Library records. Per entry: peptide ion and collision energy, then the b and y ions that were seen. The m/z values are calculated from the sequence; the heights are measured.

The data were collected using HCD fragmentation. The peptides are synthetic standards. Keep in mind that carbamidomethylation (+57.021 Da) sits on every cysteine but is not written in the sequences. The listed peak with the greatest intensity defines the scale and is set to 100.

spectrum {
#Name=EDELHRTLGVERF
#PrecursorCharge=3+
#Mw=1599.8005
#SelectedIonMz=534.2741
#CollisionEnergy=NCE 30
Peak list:
245.077(15%) b2
322.187(5%) y2
374.119(12%) b3
390.685(5%) b6²⁺
441.209(10%) b7²⁺
451.230(7%) y3
489.280(44%) y8²⁺
497.751(7%) b8²⁺
526.262(7%) b9²⁺
550.298(7%) y4
557.809(100%) y9²⁺
607.320(51%) y5
614.352(51%) y10²⁺
678.873(59%) y11²⁺
720.404(7%) y6
736.386(29%) y12²⁺
821.452(7%) y7
}

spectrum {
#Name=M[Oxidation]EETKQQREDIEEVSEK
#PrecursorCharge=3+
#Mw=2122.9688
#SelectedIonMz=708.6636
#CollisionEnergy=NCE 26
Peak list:
147.113(56%) y1
276.155(22%) y2
277.085(47%) b2
363.187(30%) y3
406.128(43%) b3
462.256(42%) y4
507.176(6%) b4
524.248(7%) b8²⁺
588.769(5%) b9²⁺
591.298(13%) y5
646.283(59%) b10²⁺
681.331(67%) y11²⁺
720.341(8%) y6
745.360(58%) y12²⁺
767.346(28%) b12²⁺
809.408(28%) y13²⁺
831.867(78%) b13²⁺
833.425(32%) y7
859.931(83%) y14²⁺
881.402(41%) b14²⁺
891.388(7%) b7
924.453(100%) y15²⁺
988.974(28%) y16²⁺
989.439(60%) b16²⁺
}

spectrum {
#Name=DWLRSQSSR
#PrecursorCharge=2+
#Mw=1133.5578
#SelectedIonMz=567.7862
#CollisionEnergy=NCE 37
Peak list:
175.119(17%) y1
262.151(3%) y2
302.114(24%) b2
349.183(4%) y3
360.691(2%) y6²⁺
415.198(2%) b3
417.233(5%) y7²⁺
477.242(4%) y4
510.273(100%) y8²⁺
564.274(25%) y5
571.299(4%) b4
658.331(1%) b5
786.389(4%) b6
873.421(3%) b7
960.453(3%) b8
}

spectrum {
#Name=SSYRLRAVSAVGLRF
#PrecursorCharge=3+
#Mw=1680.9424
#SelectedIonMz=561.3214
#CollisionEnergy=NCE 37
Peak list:
166.086(88%) y1
175.071(18%) b2
322.187(12%) y2
382.214(47%) b6²⁺
492.293(76%) y4
494.236(6%) b4
510.783(6%) b9²⁺
546.301(18%) b10²⁺
591.361(41%) y5
594.864(24%) y11²⁺
595.836(12%) b11²⁺
624.346(100%) b12²⁺
662.398(35%) y6
672.915(24%) y12²⁺
680.888(41%) b13²⁺
749.430(71%) y7
848.499(12%) y8
919.536(12%) y9
}

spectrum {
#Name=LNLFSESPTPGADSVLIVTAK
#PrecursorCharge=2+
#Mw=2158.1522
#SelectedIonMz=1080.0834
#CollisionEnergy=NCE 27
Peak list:
147.113(3%) y1
218.150(5%) y2
228.134(39%) b2
319.198(23%) y3
341.218(44%) b3
418.266(25%) y4
488.287(12%) b4
531.350(10%) y5
575.319(5%) b5
585.840(9%) y12²⁺
636.364(1%) y13²⁺
644.434(10%) y6
684.890(6%) y14²⁺
704.361(9%) b6
728.406(8%) y15²⁺
743.503(2%) y7
791.393(16%) b7
830.535(8%) y8
836.444(2%) y17²⁺
888.446(1%) b8
909.978(7%) y18²⁺
945.562(5%) y9
966.520(3%) y19²⁺
989.494(7%) b9
1016.599(3%) y10
1073.620(4%) y11
1170.673(60%) y12
1271.721(7%) y13
1368.773(100%) y14
1455.805(42%) y15
1515.733(1%) b15
1584.848(11%) y16
1628.817(1%) b16
1671.880(19%) y17
1741.901(1%) b17
1818.948(3%) y18
}

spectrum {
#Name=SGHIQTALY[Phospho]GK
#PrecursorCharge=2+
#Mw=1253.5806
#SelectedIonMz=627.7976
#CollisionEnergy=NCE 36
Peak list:
147.113(12%) y1
204.134(22%) y2
282.120(100%) b3
395.204(18%) b4
447.164(51%) y3
523.262(7%) b5
555.771(11%) y9²⁺
560.248(23%) y4
584.282(2%) y10²⁺
624.310(3%) b6
631.285(17%) y5
695.347(8%) b7
732.333(23%) y6
808.431(4%) b8
860.391(3%) y7
973.475(15%) y8
}

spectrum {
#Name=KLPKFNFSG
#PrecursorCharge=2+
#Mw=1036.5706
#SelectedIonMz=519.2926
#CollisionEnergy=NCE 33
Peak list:
163.071(15%) y2
242.186(19%) b2
310.140(6%) y3
339.239(4%) b3
398.703(4%) y7²⁺
571.251(6%) y5
699.346(8%) y6
728.445(2%) b6
796.399(100%) y7
875.514(4%) b7
909.483(11%) y8
}

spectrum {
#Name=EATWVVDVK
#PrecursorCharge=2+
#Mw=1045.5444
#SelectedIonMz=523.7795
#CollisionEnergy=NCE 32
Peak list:
147.113(28%) y1
201.087(22%) b2
246.181(97%) y2
302.135(7%) b3
361.208(41%) y3
373.216(6%) y6²⁺
423.740(4%) y7²⁺
460.277(70%) y4
559.345(100%) y5
745.424(31%) y6
846.472(18%) y7
917.509(2%) y8
}

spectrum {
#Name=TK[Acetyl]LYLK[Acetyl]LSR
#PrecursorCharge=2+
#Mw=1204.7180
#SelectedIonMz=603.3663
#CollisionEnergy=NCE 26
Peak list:
175.119(3%) y1
262.151(8%) y2
272.160(65%) b2
375.235(9%) y3
385.245(32%) b3
545.341(16%) y4
548.308(6%) b4
552.842(9%) y8²⁺
658.425(23%) y5
661.392(2%) b5
821.488(62%) y6
831.497(3%) b6
934.572(100%) y7
944.582(2%) b7
1104.678(1%) y8
}